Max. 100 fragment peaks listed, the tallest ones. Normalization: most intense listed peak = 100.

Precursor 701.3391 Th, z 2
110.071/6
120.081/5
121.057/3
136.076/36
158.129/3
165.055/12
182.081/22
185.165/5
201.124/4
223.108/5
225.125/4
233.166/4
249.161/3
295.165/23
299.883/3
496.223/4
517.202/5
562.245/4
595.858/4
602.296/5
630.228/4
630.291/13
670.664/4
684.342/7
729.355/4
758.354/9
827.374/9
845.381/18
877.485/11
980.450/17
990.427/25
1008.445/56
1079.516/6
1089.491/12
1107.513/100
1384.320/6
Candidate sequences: {"YTDHLQSYVIY": "99%"}
Formula: C66H92N14O20
Monoisotopic mass: 1400.6612 Da
Precursor error: +1.7 ppm
Share of listed intensity explained: 76%
Bond coverage: 7 of 10
Protein match: Exocyst complex component 1 (EXOC1, Q9NV70)
Position in protein: 759-769
Organism: Homo sapiens
Neutral mass: 1400.664 Da
Order not fixed by the main ion series: Y1-H4
Peak labels: b9 at 1107.513, b8 at 1008.445, Imm-Y at 136.076, b8-18 at 990.427, y2 at 295.165, y1 at 182.081, b7 at 845.381, a8 at 980.450, b5 at 630.291, b6 at 758.354, b7-18 at 827.374, a9 at 1079.516, Imm-H at 110.071, b10-17(2+) at 602.296, b4 at 517.202

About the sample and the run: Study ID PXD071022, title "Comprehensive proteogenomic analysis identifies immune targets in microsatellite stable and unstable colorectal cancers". The sample originates from Homo sapiens. Conditions of this sample: material: primary tumor tissue (large intestine); clinical group: mucinous adenocarcinoma; extract: HLA class I peptides (W6/32 immunoprecipitation). No protease digestion was performed before the peptides were measured. MS instrument: Orbitrap Ascend.